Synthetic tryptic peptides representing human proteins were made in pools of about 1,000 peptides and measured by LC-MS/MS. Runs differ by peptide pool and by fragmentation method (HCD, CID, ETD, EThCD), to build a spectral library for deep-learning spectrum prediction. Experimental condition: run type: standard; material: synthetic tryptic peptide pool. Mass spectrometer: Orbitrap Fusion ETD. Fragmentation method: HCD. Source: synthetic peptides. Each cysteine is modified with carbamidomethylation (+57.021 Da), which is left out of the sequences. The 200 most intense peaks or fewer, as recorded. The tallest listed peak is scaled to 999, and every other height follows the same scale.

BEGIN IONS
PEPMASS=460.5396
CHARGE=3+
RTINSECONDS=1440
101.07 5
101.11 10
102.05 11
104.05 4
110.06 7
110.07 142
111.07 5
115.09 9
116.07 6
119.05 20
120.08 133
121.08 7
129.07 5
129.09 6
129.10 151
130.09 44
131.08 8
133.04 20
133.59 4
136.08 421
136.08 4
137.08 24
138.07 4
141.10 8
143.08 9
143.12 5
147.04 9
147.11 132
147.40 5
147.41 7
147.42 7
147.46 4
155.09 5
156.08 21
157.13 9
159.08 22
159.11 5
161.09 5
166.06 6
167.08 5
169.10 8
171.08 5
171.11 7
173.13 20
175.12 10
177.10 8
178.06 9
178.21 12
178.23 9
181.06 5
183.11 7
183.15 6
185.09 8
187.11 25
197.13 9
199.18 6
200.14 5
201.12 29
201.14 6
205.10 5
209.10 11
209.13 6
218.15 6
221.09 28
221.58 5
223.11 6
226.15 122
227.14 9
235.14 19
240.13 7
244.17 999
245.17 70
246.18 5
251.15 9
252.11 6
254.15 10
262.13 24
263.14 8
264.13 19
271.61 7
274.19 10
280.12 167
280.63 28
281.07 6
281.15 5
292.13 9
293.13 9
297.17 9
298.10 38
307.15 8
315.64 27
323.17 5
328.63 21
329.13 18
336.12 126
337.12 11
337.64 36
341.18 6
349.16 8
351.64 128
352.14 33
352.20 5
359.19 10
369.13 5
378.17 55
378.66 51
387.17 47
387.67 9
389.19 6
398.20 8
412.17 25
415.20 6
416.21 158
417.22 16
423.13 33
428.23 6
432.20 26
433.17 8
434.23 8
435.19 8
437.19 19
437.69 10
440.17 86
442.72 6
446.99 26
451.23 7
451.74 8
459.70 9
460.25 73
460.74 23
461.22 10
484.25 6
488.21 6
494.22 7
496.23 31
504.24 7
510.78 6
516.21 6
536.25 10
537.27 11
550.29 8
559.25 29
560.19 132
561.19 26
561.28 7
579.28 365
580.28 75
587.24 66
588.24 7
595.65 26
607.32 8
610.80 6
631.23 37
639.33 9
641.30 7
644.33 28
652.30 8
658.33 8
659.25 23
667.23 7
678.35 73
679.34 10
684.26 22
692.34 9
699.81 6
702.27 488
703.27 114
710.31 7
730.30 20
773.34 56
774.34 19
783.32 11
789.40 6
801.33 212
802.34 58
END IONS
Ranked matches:
* AAHCFDVYGDPK (prob. 0.99)
PTMs: only the fixed ones; Formula: C61H86N16O19S; Monoisotopic mass: 1378.5976 Da; Intensity explained: 76%; Bond coverage: 9 of 11; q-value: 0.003; Specificity: one end was not made by the enzyme
Annotation: imm K = 101.11, imm H = 110.07, imm H+i = 111.07, a2 = 115.09, imm F = 120.08, imm F+i = 121.08, y1-H2O = 129.10, y1-NH3 = 130.09, imm C(cam) = 133.04, imm Y = 136.08, imm Y+i = 137.08, b2 = 143.08, y1 = 147.11, internal AH = 209.10, internal YG = 221.09, y2-H2O = 226.15, y2-NH3 = 227.14, internal VY-CO = 235.14, y2 = 244.17, y2+i = 245.17, b3-H2O = 262.13, internal VY = 263.14, internal HC = 298.10, internal YGD = 336.12, internal YGD+i = 337.12, y3-H2O = 341.18, b6^2 = 351.64, b6^2+i = 352.14, y3 = 359.19, internal AHC = 369.13, internal DVY = 378.17, y4-H2O = 398.20, a4 = 412.17, y4 = 416.21, y4+i = 417.22, internal CFD = 423.13, internal YGDP = 433.17, internal DVYG = 435.19, b4 = 440.17, internal AHCF = 516.21, a5 = 559.25, internal HCFD = 560.19, internal HCFD+i = 561.19, y5 = 579.28, y5+i = 580.28, b5 = 587.24, b5+i = 588.24, y6 = 678.35, y6+i = 679.34, b6-H2O = 684.26, b6 = 702.27, b6+i = 703.27, a7 = 773.34, a7+i = 774.34, b7-H2O = 783.32, b7 = 801.33, b7+i = 802.34